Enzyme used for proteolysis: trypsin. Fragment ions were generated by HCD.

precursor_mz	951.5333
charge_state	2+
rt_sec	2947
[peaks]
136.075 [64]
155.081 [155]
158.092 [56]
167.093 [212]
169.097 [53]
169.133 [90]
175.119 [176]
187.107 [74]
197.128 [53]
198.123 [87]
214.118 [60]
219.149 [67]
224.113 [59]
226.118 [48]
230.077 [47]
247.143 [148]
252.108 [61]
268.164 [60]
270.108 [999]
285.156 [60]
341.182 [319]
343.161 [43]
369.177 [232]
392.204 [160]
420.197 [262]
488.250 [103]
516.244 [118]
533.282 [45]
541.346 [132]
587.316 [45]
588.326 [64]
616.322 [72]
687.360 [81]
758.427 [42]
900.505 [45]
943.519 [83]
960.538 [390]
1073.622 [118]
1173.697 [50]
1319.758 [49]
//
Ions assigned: 175.12 y1 +R, 541.35 y5, 960.54 y9, 1073.62 y10 +I, 1319.76 y12 +FV, 158.09 y1-NH3, 943.52 y9-NH3, 758.43 y14-H2O 2+, 197.13 b2-H2O, 226.12 int(PAG), 268.16 int(PVA), 270.11 int(PGD), 369.18 int(PGDV), 420.20 int(PAGH(+57.02)), 516.24 int(PGDVF), 616.32 int(PAGH(+57.02)PV)
Leading candidate: LTPGDVFVIPAGH(+57.02)PVAVR
Match confidence: doubtful, 35%
Close rivals: other - leaning, 65%